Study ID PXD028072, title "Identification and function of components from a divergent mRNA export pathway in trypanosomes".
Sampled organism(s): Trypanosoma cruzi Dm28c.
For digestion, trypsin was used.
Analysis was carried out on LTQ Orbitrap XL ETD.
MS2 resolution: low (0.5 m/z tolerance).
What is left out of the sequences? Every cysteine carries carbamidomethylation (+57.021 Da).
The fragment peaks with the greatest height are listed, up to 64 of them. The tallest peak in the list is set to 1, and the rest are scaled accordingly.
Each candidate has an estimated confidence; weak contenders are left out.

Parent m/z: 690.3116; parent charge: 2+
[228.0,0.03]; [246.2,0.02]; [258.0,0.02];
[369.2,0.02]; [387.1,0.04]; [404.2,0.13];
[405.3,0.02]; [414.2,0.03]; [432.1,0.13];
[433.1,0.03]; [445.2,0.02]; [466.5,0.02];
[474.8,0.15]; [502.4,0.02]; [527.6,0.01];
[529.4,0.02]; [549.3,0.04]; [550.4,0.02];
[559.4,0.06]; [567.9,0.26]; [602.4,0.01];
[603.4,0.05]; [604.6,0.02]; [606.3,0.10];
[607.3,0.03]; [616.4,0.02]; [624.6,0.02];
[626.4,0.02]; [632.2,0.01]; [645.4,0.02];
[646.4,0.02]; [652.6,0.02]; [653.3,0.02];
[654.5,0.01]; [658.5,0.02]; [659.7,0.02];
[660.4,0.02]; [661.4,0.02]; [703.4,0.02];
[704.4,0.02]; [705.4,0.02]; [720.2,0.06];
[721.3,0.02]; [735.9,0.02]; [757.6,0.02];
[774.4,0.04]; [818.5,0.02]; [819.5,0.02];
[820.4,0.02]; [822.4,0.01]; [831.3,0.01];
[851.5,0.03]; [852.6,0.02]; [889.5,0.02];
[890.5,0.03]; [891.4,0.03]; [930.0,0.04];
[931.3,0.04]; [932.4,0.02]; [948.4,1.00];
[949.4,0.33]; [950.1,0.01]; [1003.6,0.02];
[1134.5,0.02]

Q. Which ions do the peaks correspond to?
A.
mz,ion
549.3,y5
606.3,y6 +G
720.2,y7 +N
851.5,y8 +M
948.4,y9 +P
474.8,y9^2+
1134.5,y10 +W
567.9,y10^2+
603.4,y11^2+ +A
432.1,b4
774.4,b7 +PMN
931.3,y9-17
228.0,b3-18
414.2,b4-18
404.2,a4
433.1,b4 iso1
607.3,y6 iso1
721.3,y7 iso1
852.6,y8 iso1
932.4,y9-17 iso1
949.4,y9 iso1

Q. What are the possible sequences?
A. SSAWPMNGPYGGR 99%

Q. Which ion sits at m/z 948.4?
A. The ion at m/z 948.4 is y9, corresponding to the last 9 residues (PMNGPYGGR), charge 1+.

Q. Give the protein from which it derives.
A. Present in the outer mitochondrial membrane proteome 22 (ECC02_006954, A0A7J6Y0X1), residues 50 to 62 (not unique: other genes encoding it, 3).

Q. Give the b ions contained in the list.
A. b4 and b7.

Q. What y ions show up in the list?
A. y5, y6, y7, y8, y9, y10 and y11.